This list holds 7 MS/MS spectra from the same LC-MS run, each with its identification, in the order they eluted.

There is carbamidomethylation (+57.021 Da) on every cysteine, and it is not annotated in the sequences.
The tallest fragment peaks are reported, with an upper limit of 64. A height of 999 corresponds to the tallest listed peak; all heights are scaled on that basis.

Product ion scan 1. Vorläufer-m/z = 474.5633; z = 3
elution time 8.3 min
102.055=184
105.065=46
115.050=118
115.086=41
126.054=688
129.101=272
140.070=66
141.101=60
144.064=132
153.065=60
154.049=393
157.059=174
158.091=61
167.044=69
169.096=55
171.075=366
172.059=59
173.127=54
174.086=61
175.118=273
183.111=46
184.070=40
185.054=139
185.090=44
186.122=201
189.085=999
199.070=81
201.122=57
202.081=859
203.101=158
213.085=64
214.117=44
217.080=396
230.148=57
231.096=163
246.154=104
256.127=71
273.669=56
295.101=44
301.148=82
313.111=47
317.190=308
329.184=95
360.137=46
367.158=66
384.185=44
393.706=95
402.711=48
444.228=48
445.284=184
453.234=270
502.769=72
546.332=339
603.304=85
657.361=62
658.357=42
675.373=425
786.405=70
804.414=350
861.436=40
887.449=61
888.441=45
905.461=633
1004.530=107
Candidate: SESNVTEETKAAR (99%)
Fragment annotation: y1 175.118; y2 246.154; y3 317.190; y4 445.284; y5 546.332; y5²⁺ 273.669; y6 675.373; y7 804.414; y7²⁺ 402.711; y8 905.461; y8²⁺ 453.234; y9 1004.530; y9²⁺ 502.769; y11²⁺ 603.304; b2 217.080; y1-NH3 158.091; y6-H2O 657.361; y6-H2O²⁺ 329.184; y7-H2O 786.405; y7-H2O²⁺ 393.706; y8-H2O 887.449; y8-NH3 888.441; y8-H2O²⁺ 444.228; b2-H2O 199.070; a2 189.085; internal-VT-CO 173.127; internal-SN-CO 174.086; internal-VT-H2O 183.111; internal-SN-H2O 184.070; internal-NV-CO 186.122; internal-VT 201.122; internal-SN 202.081; internal-TE-CO 203.101; internal-TE-H2O 213.085; internal-NV 214.117; internal-TK 230.148; internal-TE 231.096; internal-SNV 301.148; internal-TEE 360.137; immonium E 102.055

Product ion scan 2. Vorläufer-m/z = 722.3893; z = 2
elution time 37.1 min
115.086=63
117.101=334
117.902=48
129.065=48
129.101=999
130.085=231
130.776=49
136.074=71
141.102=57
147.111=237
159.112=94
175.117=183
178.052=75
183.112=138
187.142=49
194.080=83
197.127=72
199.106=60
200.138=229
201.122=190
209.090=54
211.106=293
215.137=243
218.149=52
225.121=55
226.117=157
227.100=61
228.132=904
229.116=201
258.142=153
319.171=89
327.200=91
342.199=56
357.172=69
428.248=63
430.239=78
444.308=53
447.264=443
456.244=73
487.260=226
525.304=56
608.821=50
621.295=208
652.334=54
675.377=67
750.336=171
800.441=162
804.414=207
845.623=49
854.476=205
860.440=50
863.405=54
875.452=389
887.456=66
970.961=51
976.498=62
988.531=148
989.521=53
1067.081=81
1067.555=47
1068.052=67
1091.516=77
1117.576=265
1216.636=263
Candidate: VQVEIAEIDSRGK (99%)
Fragment annotation: y1 147.111; y4 447.264; y6 675.377; y7 804.414; y8 875.452; y9 988.531; y10 1117.576; y11 1216.636; y11²⁺ 608.821; b2 228.132; b3 327.200; b4 456.244; y1-H2O 129.101; y1-NH3 130.085; y4-NH3 430.239; b2-NH3 211.106; a2 200.138; a4 428.248; internal-VE-CO 201.122; internal-VE 229.116; internal-VEI 342.199; internal-QVE 357.172

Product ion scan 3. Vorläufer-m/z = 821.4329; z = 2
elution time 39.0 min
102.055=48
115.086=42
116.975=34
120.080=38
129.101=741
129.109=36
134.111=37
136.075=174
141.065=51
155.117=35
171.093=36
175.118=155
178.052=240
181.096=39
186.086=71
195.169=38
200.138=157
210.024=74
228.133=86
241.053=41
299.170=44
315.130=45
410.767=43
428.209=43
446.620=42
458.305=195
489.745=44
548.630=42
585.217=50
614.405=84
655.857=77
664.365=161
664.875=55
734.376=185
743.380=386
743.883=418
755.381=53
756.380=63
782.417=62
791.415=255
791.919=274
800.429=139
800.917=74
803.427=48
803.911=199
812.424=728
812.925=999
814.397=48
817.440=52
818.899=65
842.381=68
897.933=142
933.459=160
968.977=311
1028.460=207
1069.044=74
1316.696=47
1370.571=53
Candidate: ANELREEADRLVAR (90%)
Fragment annotation: y1 175.118; y4 458.305; y5 614.405; y11²⁺ 664.365; b2 186.086; b3 315.130; b4 428.209; b9 1028.460; b13²⁺ 734.376; y11-NH3²⁺ 655.857; prec-H2O²⁺ 812.424; prec-NH3²⁺ 812.925; immonium E 102.055

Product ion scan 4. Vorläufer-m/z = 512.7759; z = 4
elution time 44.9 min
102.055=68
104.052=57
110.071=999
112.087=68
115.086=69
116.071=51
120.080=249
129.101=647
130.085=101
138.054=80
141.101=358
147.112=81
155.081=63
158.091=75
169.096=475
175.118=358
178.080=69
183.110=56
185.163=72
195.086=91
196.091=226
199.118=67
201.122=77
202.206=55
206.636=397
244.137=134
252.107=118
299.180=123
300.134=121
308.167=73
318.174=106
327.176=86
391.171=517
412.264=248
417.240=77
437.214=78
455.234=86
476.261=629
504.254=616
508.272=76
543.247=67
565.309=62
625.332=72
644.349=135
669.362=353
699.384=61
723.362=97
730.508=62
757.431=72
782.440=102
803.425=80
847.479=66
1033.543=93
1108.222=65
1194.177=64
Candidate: RSM[Oxidation]IVPAMLGHTIAVHNGK (90%)
Fragment annotation: y1 147.112; y3 318.174; y4 455.234; y6 625.332; y10 1033.543; b2 244.137; b3 391.171; b3²⁺ 196.091; b4 504.254; b9²⁺ 508.272; y1-H2O 129.101; y1-NH3 130.085; y11-NH3²⁺ 565.309; b3-CH4SO 327.176; a4 476.261; internal-PAM 300.134; internal-LGH 308.167; immonium M 104.052; immonium H 110.071; immonium R-NH3 112.087

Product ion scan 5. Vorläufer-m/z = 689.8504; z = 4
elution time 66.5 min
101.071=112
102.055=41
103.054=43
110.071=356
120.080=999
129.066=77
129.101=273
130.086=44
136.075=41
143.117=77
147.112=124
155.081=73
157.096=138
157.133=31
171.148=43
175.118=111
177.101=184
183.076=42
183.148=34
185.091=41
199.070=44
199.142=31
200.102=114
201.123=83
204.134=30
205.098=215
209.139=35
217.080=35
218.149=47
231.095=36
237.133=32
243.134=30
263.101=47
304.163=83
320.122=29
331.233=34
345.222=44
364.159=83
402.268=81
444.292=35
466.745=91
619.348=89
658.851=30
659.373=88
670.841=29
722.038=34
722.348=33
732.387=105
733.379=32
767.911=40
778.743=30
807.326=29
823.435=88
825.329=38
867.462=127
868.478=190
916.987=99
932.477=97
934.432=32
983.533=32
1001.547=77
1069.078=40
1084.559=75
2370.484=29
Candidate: AGFDTEGFVVAQAPEHVVENEKALAK (90%)
Fragment annotation: y1 147.112; y2 218.149; y3 331.233; y4 402.268; y9 1001.547; y11²⁺ 619.348; y13²⁺ 732.387; y14²⁺ 767.911; y16²⁺ 867.462; y17²⁺ 916.987; b2 129.066; b8 825.329; y1-H2O 129.101; y1-NH3 130.086; y2-NH3 201.123; y9-H2O 983.533; y15-NH3²⁺ 823.435; b8-H2O 807.326; a2 101.071; internal-VV-CO 171.148; internal-GF-CO 177.101; internal-DT-H2O 199.070; internal-VV 199.142; internal-AQ 200.102; internal-GF 205.098; internal-HV-CO 209.139; internal-DT 217.080; internal-TE 231.095; internal-HV 237.133; internal-FD 263.101; internal-GFV 304.163; internal-GFD 320.122; internal-PEH 364.159; immonium E 102.055; immonium H 110.071; immonium F 120.080

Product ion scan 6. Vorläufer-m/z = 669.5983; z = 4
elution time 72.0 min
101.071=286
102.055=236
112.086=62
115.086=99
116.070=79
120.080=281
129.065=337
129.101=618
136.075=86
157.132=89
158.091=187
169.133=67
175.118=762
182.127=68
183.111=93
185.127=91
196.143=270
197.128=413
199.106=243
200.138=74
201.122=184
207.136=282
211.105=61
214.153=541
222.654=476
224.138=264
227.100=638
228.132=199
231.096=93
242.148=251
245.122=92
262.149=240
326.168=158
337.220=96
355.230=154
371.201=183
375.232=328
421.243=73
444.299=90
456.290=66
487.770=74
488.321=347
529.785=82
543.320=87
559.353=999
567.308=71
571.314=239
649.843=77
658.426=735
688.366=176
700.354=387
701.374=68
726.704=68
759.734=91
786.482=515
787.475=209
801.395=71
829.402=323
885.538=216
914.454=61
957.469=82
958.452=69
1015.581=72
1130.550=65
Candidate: QIITEFGTKEGDTGSPEVQVALLSR (90%)
Fragment annotation: y1 175.118; y2 262.149; y3 375.232; y4 488.321; y5 559.353; y6 658.426; y7 786.482; y8 885.538; y16²⁺ 829.402; b2 242.148; b3 355.230; b4 456.290; y1-NH3 158.091; y2-NH3 245.122; b2-H2O 224.138; b3-H2O 337.220; b5-H2O 567.308; b10-NH3 1130.550; a1 101.071; a2 214.153; internal-AL-CO 157.132; internal-LS-H2O 183.111; internal-AL 185.127; internal-PE-CO 199.106; internal-VQ-CO 200.138; internal-LS 201.122; internal-PE 227.100; internal-VQ 228.132; internal-TE 231.096; internal-PEV 326.168; immonium E 102.055; immonium R-NH3 112.086; immonium F 120.080

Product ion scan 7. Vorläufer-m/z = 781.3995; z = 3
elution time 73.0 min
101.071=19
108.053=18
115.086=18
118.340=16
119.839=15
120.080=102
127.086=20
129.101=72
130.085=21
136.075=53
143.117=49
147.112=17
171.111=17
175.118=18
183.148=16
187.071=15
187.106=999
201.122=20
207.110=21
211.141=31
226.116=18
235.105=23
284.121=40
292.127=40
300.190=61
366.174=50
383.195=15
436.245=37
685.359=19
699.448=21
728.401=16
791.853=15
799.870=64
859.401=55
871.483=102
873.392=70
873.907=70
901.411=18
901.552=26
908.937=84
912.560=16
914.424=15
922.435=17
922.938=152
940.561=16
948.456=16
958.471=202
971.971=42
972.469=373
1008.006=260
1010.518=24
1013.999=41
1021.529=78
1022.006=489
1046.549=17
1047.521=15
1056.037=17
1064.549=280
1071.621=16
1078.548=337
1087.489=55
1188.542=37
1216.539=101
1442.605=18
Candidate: AAGLRSESEGEEPERFVVVLPA (90%)
Fragment annotation: y2 187.106; y3 300.190; b7 685.359; b11 1087.489; b12 1216.539; b15²⁺ 799.870; b17²⁺ 922.938; b18²⁺ 972.469; b19²⁺ 1022.006; b20²⁺ 1078.548; b17-NH3²⁺ 914.424; a2 115.086; a12 1188.542; internal-GL-CO 143.117; internal-GL 171.111; internal-LP-CO 183.148; internal-EG 187.071; internal-LP 211.141; internal-PERFVV 728.401; immonium F 120.080

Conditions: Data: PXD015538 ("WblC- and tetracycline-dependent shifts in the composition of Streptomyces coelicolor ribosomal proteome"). The sample was sourced from Streptomyces coelicolor A3(2). The study tests whether the antibiotic-responsive transcription factor WblC (WhiB7) changes the protein composition of ribosomes during tetracycline stress in Streptomyces coelicolor. 70S ribosome fractions from untreated wild type, tetracycline-treated wild type and tetracycline-treated ΔwblC cells were compared by label-free quantitative proteomics. Sample details: strain: A3(2); material: 70S ribosome fraction; genotype: wblC deletion mutant; treatment: tetracycline; dose: 0.25 µg/ml; time: 2 h. Peptides were produced with trypsin as the protease. The peptide ions were fragmented by HCD; the mass spectrometer was Q Exactive.